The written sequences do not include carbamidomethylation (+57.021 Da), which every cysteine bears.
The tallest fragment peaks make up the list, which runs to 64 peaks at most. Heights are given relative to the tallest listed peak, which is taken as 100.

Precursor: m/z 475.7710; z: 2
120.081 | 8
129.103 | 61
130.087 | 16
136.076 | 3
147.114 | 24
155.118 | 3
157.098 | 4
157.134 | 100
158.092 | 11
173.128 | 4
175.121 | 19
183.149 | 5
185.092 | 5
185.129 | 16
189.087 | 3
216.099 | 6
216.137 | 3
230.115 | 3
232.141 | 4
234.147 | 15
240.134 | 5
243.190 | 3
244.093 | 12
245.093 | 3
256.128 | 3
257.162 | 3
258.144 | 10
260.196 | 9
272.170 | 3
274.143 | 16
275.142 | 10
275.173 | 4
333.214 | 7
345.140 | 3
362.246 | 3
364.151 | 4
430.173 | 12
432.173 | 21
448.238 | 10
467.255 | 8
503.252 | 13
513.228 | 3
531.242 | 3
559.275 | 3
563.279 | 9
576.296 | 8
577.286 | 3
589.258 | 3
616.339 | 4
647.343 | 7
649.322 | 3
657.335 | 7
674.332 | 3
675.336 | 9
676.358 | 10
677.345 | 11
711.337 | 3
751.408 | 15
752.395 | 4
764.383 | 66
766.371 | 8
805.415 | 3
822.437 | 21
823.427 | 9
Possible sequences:
  KASEFLQK: secure
Modifications: none; Molecular formula: C43H71N11O13; Theoretical neutral mass: 949.5233 Da; Cleavages seen: 5 of 7; Precursor neutral mass: 949.527 Da
Identified fragments: 120.081 imm. F, 129.103 y1-H2O, 130.087 y1-NH3, 147.114 y1, 257.162 y2-H2O, 258.144 y2-NH3, 275.173 y2, 467.255 p-NH3²⁺, 563.279 b5, 647.343 y5-NH3, 676.358 b6, 751.408 y6, 805.415 y7-NH3, 822.437 y7

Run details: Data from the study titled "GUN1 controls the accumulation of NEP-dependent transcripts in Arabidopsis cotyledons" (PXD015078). The sample originates from Arabidopsis thaliana. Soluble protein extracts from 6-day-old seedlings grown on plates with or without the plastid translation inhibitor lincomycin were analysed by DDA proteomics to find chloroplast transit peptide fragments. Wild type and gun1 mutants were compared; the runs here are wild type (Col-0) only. Sample details: strain: Col-0; genotype: wild type; material: seedlings (cotyledons); treatment: lincomycin; time: 6 days after sowing; extract: soluble protein fraction. The digesting enzyme was trypsin. The instrument used was Q Exactive.